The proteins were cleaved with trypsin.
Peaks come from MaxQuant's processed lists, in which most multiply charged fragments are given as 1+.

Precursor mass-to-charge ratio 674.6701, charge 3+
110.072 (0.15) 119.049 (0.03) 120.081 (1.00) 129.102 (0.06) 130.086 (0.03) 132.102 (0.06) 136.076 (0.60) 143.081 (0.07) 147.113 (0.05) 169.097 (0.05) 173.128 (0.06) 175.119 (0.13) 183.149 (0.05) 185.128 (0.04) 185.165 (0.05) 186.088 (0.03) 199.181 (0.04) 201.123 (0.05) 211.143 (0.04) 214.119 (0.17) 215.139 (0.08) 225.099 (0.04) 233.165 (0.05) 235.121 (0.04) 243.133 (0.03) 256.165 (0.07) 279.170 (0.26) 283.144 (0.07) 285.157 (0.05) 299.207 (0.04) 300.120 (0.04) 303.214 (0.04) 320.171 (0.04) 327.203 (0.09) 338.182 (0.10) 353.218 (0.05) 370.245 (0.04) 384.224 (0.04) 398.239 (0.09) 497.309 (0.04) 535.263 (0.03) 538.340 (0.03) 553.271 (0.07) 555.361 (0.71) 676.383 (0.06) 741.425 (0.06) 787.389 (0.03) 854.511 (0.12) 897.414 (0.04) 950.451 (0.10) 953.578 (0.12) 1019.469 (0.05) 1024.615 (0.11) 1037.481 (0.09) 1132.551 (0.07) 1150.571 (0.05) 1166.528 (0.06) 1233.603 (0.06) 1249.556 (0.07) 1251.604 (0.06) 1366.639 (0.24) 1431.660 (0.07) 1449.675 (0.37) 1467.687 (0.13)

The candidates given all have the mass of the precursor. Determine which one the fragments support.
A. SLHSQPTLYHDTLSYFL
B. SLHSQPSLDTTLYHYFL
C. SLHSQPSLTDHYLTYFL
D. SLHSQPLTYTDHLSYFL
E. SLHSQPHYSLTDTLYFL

SLHSQPHYSLTDTLYFL, candidate E.

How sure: 0.99
Marked peaks:
132.102,y1
279.170,y2
201.123,b2
338.182,b3
553.271,b5
787.389,b7
950.451,b8
1037.481,b9
1150.571,b10
1251.604,b11
1366.639,b12
1467.687,b13
320.171,b3-H2O
535.263,b5-H2O
1019.469,b9-H2O
1132.551,b10-H2O
1233.603,b11-H2O
1449.675,b13-H2O
173.128,a2
215.139,int. LT
225.099,int. HS
235.121,int. PH
110.072,H immonium
120.081,F immonium
136.076,Y immonium